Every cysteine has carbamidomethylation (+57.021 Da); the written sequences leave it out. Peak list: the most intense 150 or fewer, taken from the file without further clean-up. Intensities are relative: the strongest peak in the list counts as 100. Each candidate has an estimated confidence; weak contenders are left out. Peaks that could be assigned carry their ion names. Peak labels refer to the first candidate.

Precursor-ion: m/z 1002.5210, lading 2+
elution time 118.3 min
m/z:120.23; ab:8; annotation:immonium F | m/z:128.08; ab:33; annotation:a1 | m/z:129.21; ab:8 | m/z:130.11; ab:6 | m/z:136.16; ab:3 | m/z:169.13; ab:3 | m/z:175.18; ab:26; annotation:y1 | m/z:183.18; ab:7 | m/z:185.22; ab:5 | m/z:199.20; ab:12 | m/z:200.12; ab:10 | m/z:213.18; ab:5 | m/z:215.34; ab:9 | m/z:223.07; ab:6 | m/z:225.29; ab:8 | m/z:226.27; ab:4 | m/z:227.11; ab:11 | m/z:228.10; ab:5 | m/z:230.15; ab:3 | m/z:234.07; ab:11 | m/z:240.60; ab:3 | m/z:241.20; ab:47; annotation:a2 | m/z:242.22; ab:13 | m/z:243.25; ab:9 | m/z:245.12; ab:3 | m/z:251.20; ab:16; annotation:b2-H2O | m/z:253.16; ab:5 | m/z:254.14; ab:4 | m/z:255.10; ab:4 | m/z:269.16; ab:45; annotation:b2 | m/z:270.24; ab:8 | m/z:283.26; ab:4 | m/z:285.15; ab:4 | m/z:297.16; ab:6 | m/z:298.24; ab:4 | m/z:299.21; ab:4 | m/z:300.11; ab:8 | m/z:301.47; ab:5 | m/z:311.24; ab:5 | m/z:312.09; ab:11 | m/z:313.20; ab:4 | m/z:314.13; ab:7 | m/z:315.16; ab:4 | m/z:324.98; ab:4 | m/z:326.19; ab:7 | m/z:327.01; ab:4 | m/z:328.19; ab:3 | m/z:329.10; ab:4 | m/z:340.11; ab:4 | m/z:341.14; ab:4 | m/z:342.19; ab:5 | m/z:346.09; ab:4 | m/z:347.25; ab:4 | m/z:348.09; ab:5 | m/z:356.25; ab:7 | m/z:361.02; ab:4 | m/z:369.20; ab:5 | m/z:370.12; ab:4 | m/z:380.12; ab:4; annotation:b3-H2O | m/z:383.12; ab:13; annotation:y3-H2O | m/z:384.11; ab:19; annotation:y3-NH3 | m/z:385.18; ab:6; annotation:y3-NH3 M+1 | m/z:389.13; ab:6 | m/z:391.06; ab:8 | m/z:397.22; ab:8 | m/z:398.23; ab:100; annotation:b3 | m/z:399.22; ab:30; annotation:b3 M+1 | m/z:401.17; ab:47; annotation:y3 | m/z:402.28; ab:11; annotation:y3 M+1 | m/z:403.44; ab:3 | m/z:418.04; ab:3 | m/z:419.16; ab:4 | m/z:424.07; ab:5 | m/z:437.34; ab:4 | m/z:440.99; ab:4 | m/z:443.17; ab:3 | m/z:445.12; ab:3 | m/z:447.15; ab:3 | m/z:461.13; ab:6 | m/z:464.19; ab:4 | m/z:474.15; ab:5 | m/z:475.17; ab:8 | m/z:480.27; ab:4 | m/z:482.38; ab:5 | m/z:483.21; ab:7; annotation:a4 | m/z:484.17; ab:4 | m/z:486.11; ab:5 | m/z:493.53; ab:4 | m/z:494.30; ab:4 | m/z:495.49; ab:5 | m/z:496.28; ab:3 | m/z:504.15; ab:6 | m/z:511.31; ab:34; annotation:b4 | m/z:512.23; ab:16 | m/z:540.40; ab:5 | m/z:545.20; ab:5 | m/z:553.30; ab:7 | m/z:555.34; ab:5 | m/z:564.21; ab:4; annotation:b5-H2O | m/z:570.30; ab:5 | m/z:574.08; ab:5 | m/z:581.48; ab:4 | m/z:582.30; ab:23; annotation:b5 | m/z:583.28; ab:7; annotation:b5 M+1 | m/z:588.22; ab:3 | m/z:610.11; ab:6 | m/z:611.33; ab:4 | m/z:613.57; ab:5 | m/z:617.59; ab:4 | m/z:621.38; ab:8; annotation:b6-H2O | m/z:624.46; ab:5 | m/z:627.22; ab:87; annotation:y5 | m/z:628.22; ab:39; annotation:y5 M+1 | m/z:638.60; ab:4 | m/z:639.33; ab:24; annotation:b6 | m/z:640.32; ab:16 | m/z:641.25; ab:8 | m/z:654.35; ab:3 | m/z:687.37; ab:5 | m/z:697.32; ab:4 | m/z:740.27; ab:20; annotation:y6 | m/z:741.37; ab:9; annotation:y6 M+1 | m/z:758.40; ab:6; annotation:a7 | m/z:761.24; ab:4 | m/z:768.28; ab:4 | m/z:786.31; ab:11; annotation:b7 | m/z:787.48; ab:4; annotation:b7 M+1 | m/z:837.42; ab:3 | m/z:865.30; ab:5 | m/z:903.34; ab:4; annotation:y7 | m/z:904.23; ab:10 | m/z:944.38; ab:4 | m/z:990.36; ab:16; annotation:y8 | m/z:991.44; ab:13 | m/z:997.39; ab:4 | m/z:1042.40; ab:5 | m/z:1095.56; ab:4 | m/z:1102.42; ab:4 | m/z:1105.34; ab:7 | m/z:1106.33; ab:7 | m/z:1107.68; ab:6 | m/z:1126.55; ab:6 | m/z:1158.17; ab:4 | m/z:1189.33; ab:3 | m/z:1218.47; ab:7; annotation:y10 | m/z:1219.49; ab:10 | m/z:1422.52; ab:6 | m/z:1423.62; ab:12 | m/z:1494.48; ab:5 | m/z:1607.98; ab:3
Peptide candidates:
1) (ac)-IIELAGFLDSYIPEPER (probable, 90%)
Formula: C93H142N20O29
Calculated mass: 2003.0252 Da
Explained intensity: 52%
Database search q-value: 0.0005
Order taken from the database: I1-I2, L8-D9, P13-E14, P15-E16

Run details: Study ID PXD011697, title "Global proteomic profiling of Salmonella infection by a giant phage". The sample originates from Salmonella phage SPN3US. Proteins were digested with trypsin. Acquisition instrument: Orbitrap Fusion Lumos. The fragment scans are low resolution (about ±0.5 m/z).